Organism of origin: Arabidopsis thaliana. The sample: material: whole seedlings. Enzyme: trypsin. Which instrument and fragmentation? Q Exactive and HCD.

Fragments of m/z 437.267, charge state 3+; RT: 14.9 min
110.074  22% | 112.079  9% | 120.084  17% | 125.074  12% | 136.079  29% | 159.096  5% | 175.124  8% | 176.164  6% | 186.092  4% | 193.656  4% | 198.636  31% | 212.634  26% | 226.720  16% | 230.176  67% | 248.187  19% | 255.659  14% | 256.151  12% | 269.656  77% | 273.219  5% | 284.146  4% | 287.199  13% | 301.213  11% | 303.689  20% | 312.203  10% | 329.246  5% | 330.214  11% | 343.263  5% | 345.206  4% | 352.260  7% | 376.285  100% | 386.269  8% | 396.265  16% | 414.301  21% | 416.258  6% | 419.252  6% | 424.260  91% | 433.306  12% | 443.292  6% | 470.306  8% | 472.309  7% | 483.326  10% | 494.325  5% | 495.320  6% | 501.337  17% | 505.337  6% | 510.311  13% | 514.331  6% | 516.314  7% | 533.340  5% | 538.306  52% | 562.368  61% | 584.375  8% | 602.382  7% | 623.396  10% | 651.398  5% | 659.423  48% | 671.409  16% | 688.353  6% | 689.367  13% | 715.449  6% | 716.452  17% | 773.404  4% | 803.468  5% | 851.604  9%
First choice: [TMT6plex]-GHNLPWK[TMT6plex]
Posterior probability: 99%
Could also be: none in contention
Chemical formula: C56[13C]8H98N14[15N]2O13
Theoretical neutral mass: 1308.7708 Da
Backbone bonds with an ion: 6 of 6
Precursor neutral mass: 1308.779 Da
Residues the ladder does not order: none
Assignments:
110.074	imm. H
159.096	imm. W
212.634	b2^2
230.176	tag ion
256.151	int. PW-28
269.656	b3^2
284.146	int. PW
287.199	b1
330.214	y3^2
376.285	y1
396.265	a2
424.260	b2
510.311	a3
538.306	b3
562.368	y2
623.396	a4
651.398	b4
659.423	y3